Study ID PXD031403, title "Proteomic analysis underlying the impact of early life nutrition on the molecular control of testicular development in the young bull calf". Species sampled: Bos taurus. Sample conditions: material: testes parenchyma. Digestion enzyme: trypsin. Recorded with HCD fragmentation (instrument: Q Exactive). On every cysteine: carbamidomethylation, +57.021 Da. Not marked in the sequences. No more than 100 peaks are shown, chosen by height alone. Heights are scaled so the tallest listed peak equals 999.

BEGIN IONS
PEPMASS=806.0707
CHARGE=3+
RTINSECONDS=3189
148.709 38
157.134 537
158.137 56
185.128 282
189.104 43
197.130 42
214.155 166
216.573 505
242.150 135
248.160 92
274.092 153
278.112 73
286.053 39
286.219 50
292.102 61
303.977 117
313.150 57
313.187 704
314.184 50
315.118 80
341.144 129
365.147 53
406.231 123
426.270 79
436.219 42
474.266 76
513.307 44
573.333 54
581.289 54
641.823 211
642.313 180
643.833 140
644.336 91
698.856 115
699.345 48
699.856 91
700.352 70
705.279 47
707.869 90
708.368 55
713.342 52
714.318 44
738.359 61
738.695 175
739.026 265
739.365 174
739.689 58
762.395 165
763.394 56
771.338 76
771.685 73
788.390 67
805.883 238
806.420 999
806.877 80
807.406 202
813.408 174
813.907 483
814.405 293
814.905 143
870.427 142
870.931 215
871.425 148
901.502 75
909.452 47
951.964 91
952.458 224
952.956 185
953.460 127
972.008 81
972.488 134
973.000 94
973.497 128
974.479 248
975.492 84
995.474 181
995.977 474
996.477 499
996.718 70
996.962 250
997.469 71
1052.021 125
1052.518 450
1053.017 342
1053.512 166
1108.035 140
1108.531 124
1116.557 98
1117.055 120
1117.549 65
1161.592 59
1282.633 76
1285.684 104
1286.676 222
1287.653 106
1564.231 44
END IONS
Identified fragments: 157.134 [a_2]; 158.137 [a_2 13C]; 185.128 [b_2]; 214.155 [internal IQ-28]; 242.150 [internal IQ]; 248.160 [y_2]; 278.112 [internal YN]; 313.150 [internal QPS]; 313.187 [b_3]; 341.144 [internal PDQ]; 365.147 [internal SYN]; 406.231 [y_4]; 426.270 [b_4]; 513.307 [b_5]; 643.833 [y_12(2+)]; 644.336 [y_12(2+) 13C]; 698.856 [y_13-18(2+)]; 699.345 [y_13-17(2+)]; 707.869 [y_13(2+)]; 708.368 [y_13(2+) 13C]; 713.342 [b_13-17(2+)]; 762.395 [y_7]; 763.394 [y_7 13C]; 813.907 [y_15(2+)]; 814.405 [y_15(2+) 13C]; 814.905 [y_15(2+) 13C2]; 870.427 [b_8-17]; 870.931 [y_16(2+)]; 871.425 [y_16(2+) 13C]; 952.458 [y_17(2+)]; 952.956 [y_17(2+) 13C]; 953.460 [y_17(2+) 13C2]; 974.479 [y_9]; 995.977 [y_18(2+)]; 996.477 [y_18(2+) 13C]; 1052.518 [y_19(2+)]; 1053.017 [y_19(2+) 13C]; 1053.512 [y_19(2+) 13C2]; 1108.035 [y_20-17(2+)]; 1108.531 [y_20-17(2+) 13C]; 1116.557 [y_20(2+)]; 1117.055 [y_20(2+) 13C]; 1117.549 [y_20(2+) 13C2]; 1286.676 [y_12]
Candidate: AIQISYNPDQPSKPN(+0.98)NIESATK
How sure: fairly high, 90%
Competing matches: AIQISYNPDQPSKPNN(+0.98)IESATK (very low, 5%)
The peaks do not settle the modification site.
Modifications: deamidation on N15; Elemental formula: C104H166N28O38; Monoisotopic mass: 2415.1918 Da; Precursor mass error: -0.6 ppm; Intensity explained: 56%; Backbone bonds with an ion: 12 of 21; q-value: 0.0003; Protein: Fibrinogen gamma-B chain (FGG, P12799); Species: Bos taurus; Measured neutral mass: 2415.190 Da; Residues whose order the peaks leave open: A1-I2, P8-D9, P11-K13, P14-N15, N16-E18, S19-A20, T21-K22